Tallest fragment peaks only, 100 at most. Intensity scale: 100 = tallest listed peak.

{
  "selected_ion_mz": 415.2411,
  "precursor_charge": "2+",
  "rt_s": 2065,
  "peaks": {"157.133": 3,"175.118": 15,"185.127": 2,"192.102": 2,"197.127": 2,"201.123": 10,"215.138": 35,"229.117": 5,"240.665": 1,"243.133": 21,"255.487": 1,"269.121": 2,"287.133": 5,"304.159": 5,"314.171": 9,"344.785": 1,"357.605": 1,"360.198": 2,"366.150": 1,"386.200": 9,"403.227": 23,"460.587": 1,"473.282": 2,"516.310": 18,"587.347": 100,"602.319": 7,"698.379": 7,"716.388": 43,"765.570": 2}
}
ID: LEAIVER (99%)
Mods: none | Chemical formula: C36H64N10O12 | Calculated monoisotopic mass: 828.4705 Da | Mass error: -3.5 ppm | Matched intensity: 92% | Measured neutral mass: 828.468 Da | Order not shown by the fragments: none
Assigned peaks: 157.13 is AI-CO internal, 175.12 is y1, 185.13 is AI internal, 201.12 is VE-CO internal, 215.14 is a2, 229.12 is VE internal, 243.13 is b2, 287.13 is y2-NH3, 304.16 is y2, 314.17 is b3, 386.20 is y3-NH3, 403.23 is y3, 516.31 is y4, 587.35 is y5, 698.38 is y6-H2O, 716.39 is y6

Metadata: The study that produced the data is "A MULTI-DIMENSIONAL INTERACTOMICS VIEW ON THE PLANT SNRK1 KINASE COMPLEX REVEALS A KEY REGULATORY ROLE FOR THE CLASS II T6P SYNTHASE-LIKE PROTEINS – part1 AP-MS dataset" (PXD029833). Organism: Arabidopsis thaliana. Protease for the digest: trypsin.